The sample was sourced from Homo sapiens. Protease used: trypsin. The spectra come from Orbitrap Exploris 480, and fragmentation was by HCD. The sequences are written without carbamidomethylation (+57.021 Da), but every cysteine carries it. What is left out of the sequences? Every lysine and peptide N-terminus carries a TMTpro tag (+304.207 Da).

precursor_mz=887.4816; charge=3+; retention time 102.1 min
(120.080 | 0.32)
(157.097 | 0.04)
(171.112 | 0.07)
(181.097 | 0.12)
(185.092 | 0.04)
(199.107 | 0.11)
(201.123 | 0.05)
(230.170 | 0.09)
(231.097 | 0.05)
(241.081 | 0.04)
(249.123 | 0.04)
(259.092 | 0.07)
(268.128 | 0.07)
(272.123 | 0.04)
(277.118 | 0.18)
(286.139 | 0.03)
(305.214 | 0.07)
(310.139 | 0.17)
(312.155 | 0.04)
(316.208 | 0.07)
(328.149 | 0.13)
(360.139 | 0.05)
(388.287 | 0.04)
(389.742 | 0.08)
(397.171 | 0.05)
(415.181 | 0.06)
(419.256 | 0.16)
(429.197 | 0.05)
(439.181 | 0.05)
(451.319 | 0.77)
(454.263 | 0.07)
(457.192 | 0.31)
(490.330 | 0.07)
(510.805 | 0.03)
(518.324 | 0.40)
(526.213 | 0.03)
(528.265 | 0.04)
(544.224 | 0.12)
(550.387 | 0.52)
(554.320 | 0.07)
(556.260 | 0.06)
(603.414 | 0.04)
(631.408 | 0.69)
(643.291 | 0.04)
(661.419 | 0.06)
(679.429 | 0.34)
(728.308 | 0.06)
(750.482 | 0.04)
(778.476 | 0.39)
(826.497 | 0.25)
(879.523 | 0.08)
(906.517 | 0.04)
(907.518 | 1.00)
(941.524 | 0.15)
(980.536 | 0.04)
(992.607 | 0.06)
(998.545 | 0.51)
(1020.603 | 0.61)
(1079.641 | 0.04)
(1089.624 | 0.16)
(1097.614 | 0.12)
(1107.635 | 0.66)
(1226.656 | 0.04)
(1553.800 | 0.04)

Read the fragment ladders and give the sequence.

Precursor m/z 887.4816 at 3+ works out to 2659.423 Da neutral mass.

y ladder (C-terminus first), start = water + proton (19.018):
y1 451.319: +432.301 = K(+304.21)
y2 550.387: +99.068 = V
y3 679.429: +129.042 = E
y4 826.497: +147.068 = F
y5 941.524: +115.027 = D
y6 998.545: +57.021 = G
y7 1097.614: +99.069 = V
y8 1226.656: +129.042 = E
y? 1553.800: +327.144 = an open gap
Last y ion to MH+: 1106.63 = an open gap

Series: b; read from: N-terminus; start: a proton (1.007):
b1 419.256: +418.249 = N with the terminal +304.21
b2 518.324: +99.068 = V
b3 631.408: +113.084 = L/I
b4 778.476: +147.068 = F
b5 907.518: +129.042 = E
b6 1020.603: +113.085 = L/I
b7 1107.635: +87.032 = S

Together the steps give NVLFELS<327.144>EVGDFEVK, with each open stretch written as its mass. I and L are not distinguished.

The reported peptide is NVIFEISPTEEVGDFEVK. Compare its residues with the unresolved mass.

327.144 Da is PTE, whose residues add up to 327.143.
Its calculated mass is 2659.424 Da, and the precursor gives 2659.423.

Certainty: 99%
Ion assignments:
mz,ion
120.080,imm. F
157.097,int VG
171.112,int PT-CO
181.097,int PT-H2O
185.092,int SP
199.107,int PT
201.123,int IS
231.097,int TE
241.081,int EE-H2O
249.123,int FE-CO
259.092,int EE
268.128,int SPT-H2O
272.123,int VGD
277.118,int FE
286.139,int SPT
305.214,tag ion
310.139,int PTE-H2O
328.149,int PTE
360.139,int TEE
415.181,int SPTE
419.256,b1
451.319,y1
457.192,int PTEE
490.330,a2
518.324,b2
550.387,y2
556.260,int PTEEV
603.414,a3
631.408,b3
661.419,y3-H2O
679.429,y3
750.482,a4
778.476,b4
826.497,y4
879.523,a5
907.518,b5
941.524,y5
980.536,y6-H2O
992.607,a6
998.545,y6
1020.603,b6
1079.641,a7
1089.624,b7-H2O
1097.614,y7
1107.635,b7
1226.656,y8
1553.800,y11